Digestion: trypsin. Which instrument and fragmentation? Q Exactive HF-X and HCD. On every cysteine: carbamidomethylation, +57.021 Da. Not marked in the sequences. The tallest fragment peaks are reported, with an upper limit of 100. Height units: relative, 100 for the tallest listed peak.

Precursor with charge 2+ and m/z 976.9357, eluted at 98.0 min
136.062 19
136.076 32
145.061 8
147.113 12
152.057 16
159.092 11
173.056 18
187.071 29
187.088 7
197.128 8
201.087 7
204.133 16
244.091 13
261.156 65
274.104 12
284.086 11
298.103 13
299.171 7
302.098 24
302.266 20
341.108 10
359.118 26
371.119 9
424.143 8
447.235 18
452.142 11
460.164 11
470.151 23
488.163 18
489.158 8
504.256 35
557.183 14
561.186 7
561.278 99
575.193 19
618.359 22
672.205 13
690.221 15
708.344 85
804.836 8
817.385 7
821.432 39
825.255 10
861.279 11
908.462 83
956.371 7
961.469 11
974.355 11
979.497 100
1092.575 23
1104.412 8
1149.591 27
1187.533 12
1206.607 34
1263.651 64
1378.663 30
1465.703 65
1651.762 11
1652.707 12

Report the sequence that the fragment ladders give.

A precursor at m/z 976.9357 with charge 2+ means a neutral mass of 1951.857 Da.

Reading from the C-terminal end, the y series starts at water plus a proton (19.018):
y1 147.113: +128.095 = K
y2 204.133: +57.020 = G
y3 261.156: +57.023 = G
y4 447.235: +186.079 = W
y5 504.256: +57.021 = G
y6 561.278: +57.022 = G
y7 708.344: +147.066 = F
y8 821.432: +113.088 = L/I
y9 908.462: +87.030 = S
y10 979.497: +71.035 = A
y11 1092.575: +113.078 = L/I
y12 1149.591: +57.016 = G
y(n) 1263.651: +114.060 = a mass that would fit N, or G + G
y(n) 1378.663: +115.012 = D
y(n) 1465.703: +87.040 = S
y(n) 1651.762: +186.059 = possibly A + D, or E + G (order not shown)
How far from the last y ion to MH+? 301.10 = possibly D + W (order not shown)

b ions, from the N-terminus, starting at a proton (1.007):
b2 173.056: +172.049 = possibly D + G (order not shown)
b3 302.098: +129.042 = E
b4 359.118: +57.020 = G
b5 488.163: +129.045 = E
b6 575.193: +87.030 = S
b7 690.221: +115.028 = D
b(n) 861.279: +171.058 = possibly G + N (order not shown)
b(n) 974.355: +113.076 = L/I

Putting the steps together: [172.049]EGESD[114.060]GLASLFGGWGGK. This is not a full sequence. Leu and Ile weigh the same, so both are written L.

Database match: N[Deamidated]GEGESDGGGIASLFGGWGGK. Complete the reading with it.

172.049 Da is N[Deamidated]G, whose residues add up to 172.048.
114.060 Da is GG, whose residues add up to 114.043.
Whole peptide: calculated 1951.855 Da, measured 1951.857.

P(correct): 99%
Marked peaks: a2 at 145.061; y1 at 147.113; imm W at 159.092; b2 at 173.056; int(GE) at 187.071; y2 at 204.133; int(GEG) at 244.091; y3 at 261.156; a3 at 274.104; b3-H2O at 284.086; int(GGIA) at 299.171; b3 at 302.098; b4-H2O at 341.108; b4 at 359.118; y4 at 447.235; a5 at 460.164; b5-H2O at 470.151; b5 at 488.163; y5 at 504.256; b6-H2O at 557.183; y6 at 561.278; b6 at 575.193; b7-H2O at 672.205; b7 at 690.221; y7 at 708.344; y18-H2O^2+ at 817.385; y8 at 821.432; b10 at 861.279; y9 at 908.462; b11-H2O at 956.371; b11 at 974.355; y10 at 979.497; y11 at 1092.575; y12 at 1149.591; y14 at 1263.651; y15 at 1378.663; y16 at 1465.703; y18 at 1651.762